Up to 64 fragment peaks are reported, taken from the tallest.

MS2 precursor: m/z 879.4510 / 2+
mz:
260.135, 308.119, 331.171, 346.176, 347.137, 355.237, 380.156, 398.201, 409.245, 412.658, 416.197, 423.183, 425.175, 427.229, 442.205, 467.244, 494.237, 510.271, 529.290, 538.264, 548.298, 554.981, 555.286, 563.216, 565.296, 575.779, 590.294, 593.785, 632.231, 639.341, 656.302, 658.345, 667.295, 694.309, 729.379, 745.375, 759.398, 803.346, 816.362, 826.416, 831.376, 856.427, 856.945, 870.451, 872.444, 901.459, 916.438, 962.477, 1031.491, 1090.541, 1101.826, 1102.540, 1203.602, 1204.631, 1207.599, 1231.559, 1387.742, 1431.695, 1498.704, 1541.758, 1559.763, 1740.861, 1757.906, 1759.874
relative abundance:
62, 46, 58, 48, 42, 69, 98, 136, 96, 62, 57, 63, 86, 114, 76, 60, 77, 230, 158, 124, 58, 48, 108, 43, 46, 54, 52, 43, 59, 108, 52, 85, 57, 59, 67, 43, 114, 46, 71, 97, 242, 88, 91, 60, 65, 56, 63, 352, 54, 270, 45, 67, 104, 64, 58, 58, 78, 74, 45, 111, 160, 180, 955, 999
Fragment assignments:
  1757.906 precursor
  962.477 y7
  1090.541 y8
  538.264 b6-NH3
  555.286 b6
  639.341 y5
  1203.602 y9
  425.175 b5-NH3
  1387.742 y11
  442.205 b5
  355.237 int LLQ
  1102.540 b10-NH3
  467.244 b9²⁺
  870.451 precursor-H2O²⁺
  1498.704 b13
Interpretation: GGQQALLQHWSEYIK (0.99)
Modifications: none
Monoisotopic mass: 1756.8897 Da
Mass error: -1.3 ppm
Protein: Cullin-4A (CUL4A, Q13619)
Order not fixed by the main ion series: G1-Q4, S11-Y13, I14-K15

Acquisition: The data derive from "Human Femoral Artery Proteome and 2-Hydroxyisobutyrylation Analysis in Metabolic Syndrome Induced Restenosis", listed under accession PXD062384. Biological source: Homo sapiens. Enzyme: trypsin. Data were collected on timsTOF Pro. The software merged each recognised isotope cluster into one peak at charge 1.